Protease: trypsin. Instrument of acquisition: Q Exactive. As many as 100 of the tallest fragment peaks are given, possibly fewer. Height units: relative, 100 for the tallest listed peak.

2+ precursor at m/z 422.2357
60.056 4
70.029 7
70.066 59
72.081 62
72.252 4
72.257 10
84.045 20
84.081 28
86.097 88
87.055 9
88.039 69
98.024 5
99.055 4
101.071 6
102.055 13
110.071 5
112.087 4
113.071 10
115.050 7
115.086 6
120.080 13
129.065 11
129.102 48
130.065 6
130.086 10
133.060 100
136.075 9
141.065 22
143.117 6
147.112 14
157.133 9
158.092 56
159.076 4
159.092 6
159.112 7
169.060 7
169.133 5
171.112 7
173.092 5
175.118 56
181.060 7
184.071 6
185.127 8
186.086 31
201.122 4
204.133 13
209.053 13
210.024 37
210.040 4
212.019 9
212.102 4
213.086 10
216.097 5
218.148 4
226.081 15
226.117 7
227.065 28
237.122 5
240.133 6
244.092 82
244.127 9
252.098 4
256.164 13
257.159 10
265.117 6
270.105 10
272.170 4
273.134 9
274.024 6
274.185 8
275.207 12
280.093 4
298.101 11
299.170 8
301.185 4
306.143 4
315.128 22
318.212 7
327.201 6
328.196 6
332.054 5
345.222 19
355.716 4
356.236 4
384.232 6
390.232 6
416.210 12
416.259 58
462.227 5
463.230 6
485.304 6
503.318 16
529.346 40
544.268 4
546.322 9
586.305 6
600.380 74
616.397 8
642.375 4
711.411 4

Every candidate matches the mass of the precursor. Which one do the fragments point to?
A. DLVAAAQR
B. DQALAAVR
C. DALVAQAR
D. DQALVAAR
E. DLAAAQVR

Answer: B (DQALAAVR).

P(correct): 0.99
Peak assignments:
* 72.081 = imm. V
* 84.045 = imm. Q-NH3
* 86.097 = imm. L/I
* 88.039 = a1
* 101.071 = imm. Q
* 112.087 = imm. R-NH3
* 143.117 = int. AV-CO
* 157.133 = int. AL-CO
* 158.092 = y1-NH3
* 171.112 = int. AV
* 175.118 = y1
* 185.127 = int. AL
* 216.097 = a2
* 226.081 = b2-H2O
* 227.065 = b2-NH3
* 244.092 = b2
* 256.164 = int. ALA
* 257.159 = y2-NH3
* 274.185 = y2
* 298.101 = b3-NH3
* 315.128 = b3
* 327.201 = int. ALAA
* 328.196 = y3-NH3
* 345.222 = y3
* 416.259 = y4
* 529.346 = y5
* 600.380 = y6
* 711.411 = y7-NH3